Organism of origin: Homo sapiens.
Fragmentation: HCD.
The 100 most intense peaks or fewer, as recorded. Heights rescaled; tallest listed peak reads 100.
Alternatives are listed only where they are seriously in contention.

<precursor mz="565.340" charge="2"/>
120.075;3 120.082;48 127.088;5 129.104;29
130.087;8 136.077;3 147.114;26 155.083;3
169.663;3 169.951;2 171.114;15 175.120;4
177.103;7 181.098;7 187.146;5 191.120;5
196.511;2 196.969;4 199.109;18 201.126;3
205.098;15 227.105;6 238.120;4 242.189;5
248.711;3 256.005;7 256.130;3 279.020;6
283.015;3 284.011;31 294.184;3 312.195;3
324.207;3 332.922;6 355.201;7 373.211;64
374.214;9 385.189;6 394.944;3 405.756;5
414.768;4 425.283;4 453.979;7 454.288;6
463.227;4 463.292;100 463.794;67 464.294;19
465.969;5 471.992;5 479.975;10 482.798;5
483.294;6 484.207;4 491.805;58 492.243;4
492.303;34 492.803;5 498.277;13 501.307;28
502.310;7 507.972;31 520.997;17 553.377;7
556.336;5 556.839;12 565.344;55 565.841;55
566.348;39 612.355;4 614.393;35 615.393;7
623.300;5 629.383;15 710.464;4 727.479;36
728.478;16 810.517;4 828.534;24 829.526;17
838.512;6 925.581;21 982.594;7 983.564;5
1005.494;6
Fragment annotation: 120.08 (imm. F); 127.09 (int(GP-CO)); 129.10 (y1-H2O+); 130.09 (y1-NH3+); 147.11 (y1+); 155.08 (int(GP)); 171.11 (int(PT-CO)); 177.10 (a2+); 181.10 (int(PT-H2O)); 199.11 (int(PT)); 205.10 (b2+); 227.11 (int(PE)); 238.12 (int(GPT-H2O)); 242.19 (int(LK)); 256.13 (int(GPT)); 294.18 (int(PTL-H2O)); 312.20 (int(PTL)); 355.20 (y3-H2O+); 373.21 (y3+); 374.21 (y3+ M+1); 385.19 (b4-H2O+); 405.76 (y7-H2O++); 414.77 (y7++); 454.29 (y8-H2O++); 463.29 (y8++); 463.79 (y8++ M+1); 464.29 (y8++ M+2); 482.80 (y9-H2O++); 483.29 (y4-H2O+); 491.81 (y9++); 492.30 (y9++ M+1); 492.80 (y9++ M+2); 498.28 (b5-H2O+); 501.31 (y4+); 502.31 (y4+ M+1); 553.38 (int(PTLLK)); 556.34 (precursor-H2O++); 614.39 (y5+); 615.39 (y5+ M+1); 727.48 (y6+); 728.48 (y6+ M+1); 810.52 (y7-H2O+); 828.53 (y7+); 925.58 (y8+); 982.59 (y9+); 983.56 (b9+)
Sequence: FGPTLLKPEK
Conf.: near certain
Monoisotopic mass: 1128.6543 Da; Protein match: Rho GTPase-activating protein 12 (ARHGAP12, Q8IWW6); Neutral mass: 1128.665 Da; Order not fixed by the main ion series: P8-E9